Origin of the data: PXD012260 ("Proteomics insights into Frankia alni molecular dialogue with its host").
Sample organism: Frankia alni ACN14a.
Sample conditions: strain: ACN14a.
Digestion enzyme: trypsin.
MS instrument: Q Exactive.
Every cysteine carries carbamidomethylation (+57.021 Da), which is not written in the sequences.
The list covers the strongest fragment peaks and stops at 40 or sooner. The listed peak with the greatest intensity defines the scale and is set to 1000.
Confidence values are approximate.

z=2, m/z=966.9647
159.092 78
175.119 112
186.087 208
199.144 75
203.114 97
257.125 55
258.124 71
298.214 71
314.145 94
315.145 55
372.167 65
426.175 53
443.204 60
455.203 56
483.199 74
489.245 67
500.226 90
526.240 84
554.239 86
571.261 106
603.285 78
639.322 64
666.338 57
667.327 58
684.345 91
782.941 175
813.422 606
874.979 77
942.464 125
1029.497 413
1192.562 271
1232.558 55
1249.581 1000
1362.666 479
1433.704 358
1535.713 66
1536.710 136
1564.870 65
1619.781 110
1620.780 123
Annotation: 175.12 [y1], 489.25 [y4], 603.29 [y5], 813.42 [y7], 942.46 [y8], 1029.50 [y9], 1192.56 [y10], 1249.58 [y11], 1362.67 [y12], 1433.70 [y13], 1619.78 [y14], 186.09 [b3], 314.15 [b4], 500.23 [b5], 571.26 [b6], 684.35 [b7], 1232.56 [y11-17], 483.20 [b5-17], 554.24 [b6-17], 666.34 [b7-18], 257.13 [int(AGQ)], 258.12 [int(WA)], 315.15 [int(QW)], 372.17 [int(GQW)], 443.20 [int(AGQW)], 159.09 [W immonium], 1620.78 [y14 iso1]
Rank 1: GAGQWALGYSEPLNANER, 0.99
Modifications: none; Molecular formula: C84H125N25O28; Calculated monoisotopic mass: 1931.9126 Da; Precursor error: +1.2 ppm; Bonds covered: 12 of 17; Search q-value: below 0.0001; Protein's organism: Frankia alni; Observed mass: 1931.915 Da; Residues whose order the peaks leave open: G1-G3, P12-L13, A15-E17